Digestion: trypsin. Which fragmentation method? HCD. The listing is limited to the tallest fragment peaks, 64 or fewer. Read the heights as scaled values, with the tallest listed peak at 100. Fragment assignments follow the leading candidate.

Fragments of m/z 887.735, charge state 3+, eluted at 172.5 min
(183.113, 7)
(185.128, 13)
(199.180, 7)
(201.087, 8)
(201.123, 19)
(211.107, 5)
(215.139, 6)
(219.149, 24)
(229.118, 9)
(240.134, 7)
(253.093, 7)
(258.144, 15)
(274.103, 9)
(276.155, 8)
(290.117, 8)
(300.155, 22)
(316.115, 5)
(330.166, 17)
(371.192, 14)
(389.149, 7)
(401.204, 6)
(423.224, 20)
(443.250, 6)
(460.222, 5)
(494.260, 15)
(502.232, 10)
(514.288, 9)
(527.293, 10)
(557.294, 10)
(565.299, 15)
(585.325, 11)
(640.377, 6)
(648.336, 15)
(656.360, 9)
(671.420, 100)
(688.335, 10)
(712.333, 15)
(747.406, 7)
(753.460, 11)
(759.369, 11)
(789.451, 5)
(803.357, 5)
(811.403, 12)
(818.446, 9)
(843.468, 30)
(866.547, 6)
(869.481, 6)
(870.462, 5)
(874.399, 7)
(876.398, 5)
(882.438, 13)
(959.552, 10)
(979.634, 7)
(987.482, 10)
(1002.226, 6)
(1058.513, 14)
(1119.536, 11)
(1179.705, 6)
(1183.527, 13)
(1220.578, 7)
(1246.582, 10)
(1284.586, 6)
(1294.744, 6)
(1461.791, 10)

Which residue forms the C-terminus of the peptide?
That is lysine (K).

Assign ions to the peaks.
276.155 -> y2+ | 423.224 -> y3+ | 494.260 -> y4+ | 565.299 -> y5+ | 712.333 -> y6+ | 811.403 -> y7+ | 882.438 -> y8+ | 1183.527 -> y11+ | 1284.586 -> y12+ | 185.128 -> b2+ | 300.155 -> b3+ | 371.192 -> b4+ | 502.232 -> b5+ | 759.369 -> b7+ | 987.482 -> b9+ | 1058.513 -> b10+ | 1246.582 -> b12+ | 258.144 -> y2-H2O+ | 648.336 -> y6-CH4SO+ | 747.406 -> y7-CH4SO+ | 818.446 -> y8-CH4SO+ | 1119.536 -> y11-CH4SO+ | 1220.578 -> y12-CH4SO+ | 274.103 -> TGD internal | 290.117 -> GMT internal | 316.115 -> DEA internal | 389.149 -> EAMG internal | 460.222 -> AMKE internal

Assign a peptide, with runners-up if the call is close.
AIDAMKEVEAMGMTGDEAVM(ox)AAFEK (prob. 99%)

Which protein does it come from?
Glutamate synthase [NADPH] large chain (gltB, Q8KFC6), residues 1503 to 1527.